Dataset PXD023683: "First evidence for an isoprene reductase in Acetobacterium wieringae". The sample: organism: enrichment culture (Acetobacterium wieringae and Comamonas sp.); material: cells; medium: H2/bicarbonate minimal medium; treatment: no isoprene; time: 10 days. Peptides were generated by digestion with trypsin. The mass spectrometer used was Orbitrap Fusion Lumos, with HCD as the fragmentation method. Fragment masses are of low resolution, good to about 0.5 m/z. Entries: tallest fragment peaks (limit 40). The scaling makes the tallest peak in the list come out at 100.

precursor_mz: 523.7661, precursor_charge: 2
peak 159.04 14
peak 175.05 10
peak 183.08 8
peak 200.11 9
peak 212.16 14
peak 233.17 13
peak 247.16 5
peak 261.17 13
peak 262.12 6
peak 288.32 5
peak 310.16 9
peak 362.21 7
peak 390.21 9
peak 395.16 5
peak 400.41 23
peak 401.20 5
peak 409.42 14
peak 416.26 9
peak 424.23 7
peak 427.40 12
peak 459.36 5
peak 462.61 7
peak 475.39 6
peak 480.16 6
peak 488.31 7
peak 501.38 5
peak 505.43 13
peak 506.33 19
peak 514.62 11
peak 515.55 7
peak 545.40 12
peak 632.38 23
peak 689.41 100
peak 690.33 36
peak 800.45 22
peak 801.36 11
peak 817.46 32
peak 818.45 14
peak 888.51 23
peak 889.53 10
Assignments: y1 at 175.05, y2 at 288.32, y3 at 416.26, y4 at 545.40, y5 at 632.38, y6 at 689.41, y7 at 817.46, y7²⁺ at 409.42, y8 at 888.51, y9²⁺ at 488.31, b2 at 159.04, y7-NH3 at 800.45, y7-H2O²⁺ at 400.41, b3-H2O at 212.16, precursor-H2O²⁺ at 514.62, y6 M+1 at 690.33, y7-NH3 M+1 at 801.36, y7 M+1 at 818.45, y8 M+1 at 889.53
Interpretation: ASAQGSEQLR
Conf.: likely
Close rivals: ASAQGSEQIR (long shot)
Mass alone cannot separate the I and L versions.
Precursor neutral mass: 1045.518 Da